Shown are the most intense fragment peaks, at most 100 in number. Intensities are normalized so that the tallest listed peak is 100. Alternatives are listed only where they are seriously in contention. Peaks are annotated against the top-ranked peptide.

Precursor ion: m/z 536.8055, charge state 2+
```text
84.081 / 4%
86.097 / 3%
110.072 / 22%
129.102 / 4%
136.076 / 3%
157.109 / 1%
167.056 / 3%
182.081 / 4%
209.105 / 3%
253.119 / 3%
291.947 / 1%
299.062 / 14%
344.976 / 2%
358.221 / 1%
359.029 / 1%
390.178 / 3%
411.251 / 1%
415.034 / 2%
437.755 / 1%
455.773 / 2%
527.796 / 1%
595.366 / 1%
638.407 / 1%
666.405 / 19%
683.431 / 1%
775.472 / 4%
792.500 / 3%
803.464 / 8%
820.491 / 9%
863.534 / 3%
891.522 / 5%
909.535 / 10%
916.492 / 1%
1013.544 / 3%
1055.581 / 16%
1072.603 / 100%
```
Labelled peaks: prec 1072.60; imm(H) 110.07; b6-NH3 666.41; b7 820.49; b7-NH3 803.46; b8 891.52; y1 182.08; a8 863.53; y2 253.12; y3 390.18; imm(L/I) 86.10; imm(Y) 136.08; a7 792.50; y8 916.49; prec-H2O++ 527.80; b5-NH3 595.37; b8-NH3++ 437.76; b6 683.43
Top candidate: RSRLVAHAY 99%
Chemical formula: C47H77N17O12; Calculated monoisotopic mass: 1071.5938 Da; Matched intensity: 72%; Bond coverage: 4 of 8; Protein match: ATP-binding cassette sub-family D member 1 (ABCD1, P33897); Precursor neutral mass: 1071.596 Da; Order not shown by the fragments: S2-A6

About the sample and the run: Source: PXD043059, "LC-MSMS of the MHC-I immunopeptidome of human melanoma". The biological material was derived from Homo sapiens. Conditions of this sample: extract: MHC class I immunoprecipitated peptides. Prep note: protease digestion skipped. Measured on orbitrap.